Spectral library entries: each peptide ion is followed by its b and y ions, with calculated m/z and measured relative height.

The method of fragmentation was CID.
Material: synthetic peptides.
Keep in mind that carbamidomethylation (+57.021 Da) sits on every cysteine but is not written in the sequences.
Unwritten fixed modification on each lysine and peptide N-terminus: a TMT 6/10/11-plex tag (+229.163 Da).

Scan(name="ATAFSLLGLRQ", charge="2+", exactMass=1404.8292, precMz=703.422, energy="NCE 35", data={301.207: (14, "b1"), 303.178: (2, "y2"), 402.255: (13, "b2"), 416.262: (1, "y3"), 473.292: (29, "b3"), 553.322: (2, "y10++"), 586.367: (12, "y5"), 620.361: (16, "b4"), 630.387: (100, "b10++"), 707.393: (9, "b5"), 786.483: (17, "y7"), 820.477: (33, "b6"), 933.561: (51, "b7"), 990.582: (26, "b8"), 1004.589: (21, "y9"), 1103.666: (14, "b9"), 1105.636: (39, "y10")})

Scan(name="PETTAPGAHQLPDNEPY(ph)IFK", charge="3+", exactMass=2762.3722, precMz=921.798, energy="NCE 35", data={327.223: (2, "b1"), 376.276: (12, "y1"), 456.266: (9, "b2"), 488.759: (5, "y5++"), 523.344: (9, "y2"), 546.288: (18, "b9++"), 557.313: (3, "b3"), 610.302: (83, "y7++"), 636.428: (6, "y3"), 658.361: (12, "b4"), 666.859: (80, "b11++"), 667.815: (14, "y8++"), 715.385: (3, "b12++"), 716.342: (21, "y9++"), 729.398: (22, "b5"), 772.899: (43, "b13++"), 826.451: (5, "b6"), 829.920: (12, "b14++"), 836.913: (7, "y11++"), 879.458: (10, "y4"), 883.472: (23, "b7"), 894.442: (100, "b15++"), 905.442: (9, "y12++"), 940.961: (1, "y13++"), 942.968: (5, "b16++"), 954.509: (19, "b8"), 969.472: (4, "y14++"), 976.511: (65, "y5"), 1017.998: (6, "y15++"), 1053.517: (3, "y16++"), 1064.483: (3, "b17++"), 1091.568: (14, "b9"), 1104.040: (2, "y17++"), 1105.553: (2, "y6"), 1121.025: (6, "b18++"), 1154.564: (7, "y18++"), 1194.559: (6, "b19++"), 1219.086: (3, "y19++"), 1219.596: (25, "y7"), 1332.711: (17, "b11"), 1334.623: (12, "y8"), 1431.676: (37, "y9"), 1544.791: (3, "b13")})

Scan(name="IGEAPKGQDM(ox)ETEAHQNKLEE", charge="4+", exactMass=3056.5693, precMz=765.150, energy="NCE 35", data={527.837: (33, "b6++"), 529.318: (25, "b3"), 563.806: (33, "y7++"), 599.325: (67, "y8++"), 600.355: (33, "b4"), 620.377: (17, "b8++"), 663.846: (25, "y9++"), 677.890: (100, "b9++"), 690.351: (25, "b15+++"), 714.370: (33, "y10++"), 733.037: (25, "b16+++"), 747.445: (17, "y4"), 751.408: (8, "b10++"), 815.929: (17, "b11++"), 820.081: (33, "y17+++"), 843.760: (33, "y18+++"), 852.409: (25, "y12++"), 861.488: (58, "y5"), 866.453: (8, "b12++"), 890.137: (8, "b18+++"), 905.781: (17, "y20+++"), 930.974: (100, "b13++"), 966.493: (83, "b14++"), 973.952: (17, "y14++"), 989.547: (50, "y6"), 1002.463: (17, "y15++"), 1126.605: (17, "y7")})

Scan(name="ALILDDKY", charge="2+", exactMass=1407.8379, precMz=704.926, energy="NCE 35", data={301.207: (20, "b1"), 414.291: (34, "b2"), 527.375: (35, "b3"), 539.339: (100, "y2"), 614.389: (51, "b7++"), 640.460: (16, "b4"), 654.366: (48, "y3"), 755.486: (54, "b5"), 769.393: (17, "y4"), 870.513: (71, "b6"), 882.477: (36, "y5"), 995.561: (21, "y6"), 1108.645: (15, "y7")})

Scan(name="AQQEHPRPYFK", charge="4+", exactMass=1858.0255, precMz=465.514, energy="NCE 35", data={262.176: (1, "y2++"), 301.207: (4, "b1"), 359.531: (3, "b7+++"), 376.276: (13, "y1"), 392.234: (18, "y4++"), 412.217: (21, "b5++"), 429.266: (12, "b2"), 434.910: (2, "y8+++"), 446.237: (8, "b9+++"), 470.284: (1, "y5++"), 495.260: (3, "b10+++"), 518.811: (100, "y6++"), 523.344: (8, "y2"), 538.794: (7, "b7++"), 557.324: (12, "b3"), 587.340: (43, "y7++"), 651.861: (12, "y8++"), 668.852: (3, "b9++"), 686.407: (25, "y3"), 715.891: (2, "y9++"), 783.460: (8, "y4"), 823.426: (1, "b5")})

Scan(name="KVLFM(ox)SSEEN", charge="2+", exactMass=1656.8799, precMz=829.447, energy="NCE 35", data={547.346: (10, "b5++"), 565.210: (1, "y5"), 587.428: (12, "b1"), 590.862: (6, "b6++"), 634.378: (9, "b7++"), 686.497: (9, "b2"), 698.899: (30, "b8++"), 712.245: (2, "y6"), 763.420: (100, "b9++"), 799.581: (22, "b3"), 859.314: (2, "y7"), 946.649: (13, "b4"), 1071.466: (2, "y9"), 1093.684: (5, "b5"), 1180.716: (2, "b6"), 1267.748: (2, "b7"), 1396.791: (2, "b8")})

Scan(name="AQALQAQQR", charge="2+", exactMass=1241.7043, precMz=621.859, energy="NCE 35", data={175.119: (10, "y1"), 251.640: (5, "y4++"), 301.207: (55, "b1"), 303.178: (6, "y2"), 315.670: (2, "y5++"), 407.730: (3, "y7++"), 429.266: (80, "b2"), 431.236: (8, "y3"), 500.303: (63, "b3"), 502.273: (37, "y4"), 630.332: (30, "y5"), 741.446: (100, "b5"), 743.416: (49, "y6"), 812.483: (66, "b6"), 814.453: (69, "y7"), 940.541: (82, "b7"), 942.512: (91, "y8"), 1068.600: (45, "b8")})

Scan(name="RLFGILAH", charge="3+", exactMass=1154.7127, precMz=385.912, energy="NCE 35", data={156.077: (14, "y1"), 227.114: (2, "y2"), 340.198: (1, "y3"), 408.768: (3, "b5++"), 465.310: (22, "b6++"), 500.829: (100, "b7++"), 510.303: (6, "y5")})

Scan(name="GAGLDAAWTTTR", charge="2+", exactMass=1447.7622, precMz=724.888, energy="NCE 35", data={276.167: (2, "y2"), 287.192: (5, "b1"), 358.229: (7, "b2"), 377.214: (1, "y3"), 415.250: (8, "b3"), 461.225: (3, "y8++"), 478.262: (5, "y4"), 528.334: (9, "b4"), 546.278: (2, "y10++"), 643.361: (100, "b5"), 664.341: (6, "y5"), 714.398: (9, "b6"), 735.378: (4, "y6"), 785.435: (30, "b7"), 806.416: (97, "y7"), 921.442: (10, "y8"), 971.515: (14, "b8"), 1034.526: (3, "y9"), 1072.562: (7, "b9"), 1091.548: (10, "y10"), 1162.585: (5, "y11"), 1173.610: (2, "b10"), 1274.658: (5, "b11")})

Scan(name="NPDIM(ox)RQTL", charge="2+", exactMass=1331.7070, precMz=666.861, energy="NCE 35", data={233.150: (1, "y2"), 344.213: (30, "b1"), 361.208: (1, "y3"), 441.266: (2, "b2"), 446.731: (2, "y7++"), 486.760: (15, "b6++"), 517.309: (3, "y4"), 550.790: (8, "b7++"), 556.293: (100, "b3"), 601.313: (16, "b8++"), 669.377: (3, "b4"), 777.429: (58, "y6"), 816.412: (5, "b5"), 892.456: (2, "y7"), 972.513: (3, "b6"), 989.508: (24, "y8")})

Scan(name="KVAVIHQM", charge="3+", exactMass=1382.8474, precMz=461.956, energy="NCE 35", data={278.117: (5, "y2"), 294.218: (2, "b1++"), 343.752: (1, "b2++"), 379.270: (3, "b3++"), 415.176: (5, "y3"), 428.805: (15, "b4++"), 485.347: (28, "b5++"), 528.260: (2, "y4"), 553.876: (100, "b6++"), 617.905: (4, "b7++"), 627.328: (11, "y5"), 969.686: (6, "b5")})

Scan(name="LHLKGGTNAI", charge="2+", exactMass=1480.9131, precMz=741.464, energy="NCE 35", data={343.254: (31, "b1"), 480.313: (31, "b2"), 504.342: (19, "b5++"), 532.273: (15, "y6"), 570.340: (21, "y9++"), 583.377: (13, "b7++"), 593.397: (22, "b3"), 640.398: (100, "b8++"), 675.917: (93, "b9++"), 889.530: (41, "y7"), 950.655: (8, "b4"), 1002.615: (32, "y8"), 1007.677: (2, "b5"), 1064.698: (2, "b6"), 1139.673: (50, "y9"), 1165.746: (2, "b7")})